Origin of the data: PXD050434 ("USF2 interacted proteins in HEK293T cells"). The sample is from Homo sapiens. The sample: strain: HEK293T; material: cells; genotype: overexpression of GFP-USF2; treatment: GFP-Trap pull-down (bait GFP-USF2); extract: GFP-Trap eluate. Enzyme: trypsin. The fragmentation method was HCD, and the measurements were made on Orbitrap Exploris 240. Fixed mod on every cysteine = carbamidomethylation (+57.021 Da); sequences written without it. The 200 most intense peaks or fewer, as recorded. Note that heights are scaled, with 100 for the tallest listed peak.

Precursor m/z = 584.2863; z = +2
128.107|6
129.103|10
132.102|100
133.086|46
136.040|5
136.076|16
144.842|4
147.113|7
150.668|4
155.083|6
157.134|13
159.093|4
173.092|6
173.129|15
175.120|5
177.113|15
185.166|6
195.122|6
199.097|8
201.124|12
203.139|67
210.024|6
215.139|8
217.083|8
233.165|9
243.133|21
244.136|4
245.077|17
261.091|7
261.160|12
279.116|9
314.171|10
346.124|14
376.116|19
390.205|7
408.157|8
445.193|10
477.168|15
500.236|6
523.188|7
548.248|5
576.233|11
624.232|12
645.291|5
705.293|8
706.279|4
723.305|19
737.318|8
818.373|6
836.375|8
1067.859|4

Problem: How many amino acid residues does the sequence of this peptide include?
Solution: Residue count: 10.

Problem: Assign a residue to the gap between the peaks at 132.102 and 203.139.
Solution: Between the peaks lies a gap of 71.037, matching alanine (A), for which the residue mass is 71.037.

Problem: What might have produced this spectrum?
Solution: VTDEMFLEAL
Reliability: firm, 99%

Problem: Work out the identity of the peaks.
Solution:
y1 132.102
a2 173.129
b2 201.124
y2 203.139
internal LE-CO 215.139
internal TD 217.083
internal FL-CO 233.165
internal LE 243.133
internal LE isotope 244.136
internal DE 245.077
internal EM 261.091
internal FL 261.160
internal MF 279.116
y3-H2O 314.171
internal TDE 346.124
internal DEM 376.116
internal FLE 390.205
internal EMF 408.157
b4 445.193
internal TDEM 477.168
internal DEMF 523.188
b5 576.233
b6-H2O 705.293
b6 723.305
b7-H2O 818.373

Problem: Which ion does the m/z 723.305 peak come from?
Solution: The peak at m/z 723.305 is the ion b6, which here means the first 6 residues (VTDEMF), charge 1+.

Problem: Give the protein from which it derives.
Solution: Unconventional myosin-Id (MYO1D, O94832), residues 466 to 475.

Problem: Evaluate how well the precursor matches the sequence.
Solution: The m/z should be 584.2837 in theory, so the error is +4.4 ppm.